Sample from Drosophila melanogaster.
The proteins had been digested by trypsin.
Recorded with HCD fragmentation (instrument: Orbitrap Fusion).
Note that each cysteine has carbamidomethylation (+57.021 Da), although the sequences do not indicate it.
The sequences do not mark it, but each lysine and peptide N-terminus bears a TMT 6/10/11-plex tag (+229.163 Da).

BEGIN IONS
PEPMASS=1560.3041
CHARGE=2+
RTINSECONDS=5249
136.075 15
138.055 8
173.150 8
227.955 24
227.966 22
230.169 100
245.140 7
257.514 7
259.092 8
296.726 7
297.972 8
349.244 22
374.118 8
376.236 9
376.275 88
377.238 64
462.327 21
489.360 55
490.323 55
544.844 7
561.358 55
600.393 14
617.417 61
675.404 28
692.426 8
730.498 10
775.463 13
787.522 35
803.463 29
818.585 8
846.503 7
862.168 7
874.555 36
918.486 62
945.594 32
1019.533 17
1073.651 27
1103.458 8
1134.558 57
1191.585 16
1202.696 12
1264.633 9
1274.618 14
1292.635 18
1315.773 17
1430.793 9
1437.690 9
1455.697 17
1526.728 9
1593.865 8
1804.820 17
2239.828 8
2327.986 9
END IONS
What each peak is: 230.169 = whole tag, 376.275 = y_1, 377.238 = b_1, 918.486 = b_6, 617.417 = y_3, 1134.558 = b_8, 561.358 = b_3, 490.323 = b_2, 489.360 = y_2, 874.555 = y_6, 787.522 = y_5, 945.594 = y_7, 803.463 = b_5, 675.404 = b_4, 1073.651 = y_8, 349.244 = a_1, 462.327 = a_2, 1292.635 = b_10, 1804.820 = b_14, 1455.697 = b_11, 1019.533 = b_7, 1315.773 = y_10, 1191.585 = b_9, 136.075 = imm. Y, 1274.618 = b_10-H2O, 600.393 = y_3-NH3, 775.463 = a_5, 1202.696 = y_9, 730.498 = y_4, 1526.728 = b_12, 1264.633 = a_10, 1437.690 = b_11-H2O, 1430.793 = y_11, 1593.865 = y_12
What it could be:
- FLANQDTDGTYAYDIEQASGIQIK (99%)
PTMs: only the fixed ones; Elemental formula: C133[13C]8H217N31[15N]2O46; Intensity explained: 86%; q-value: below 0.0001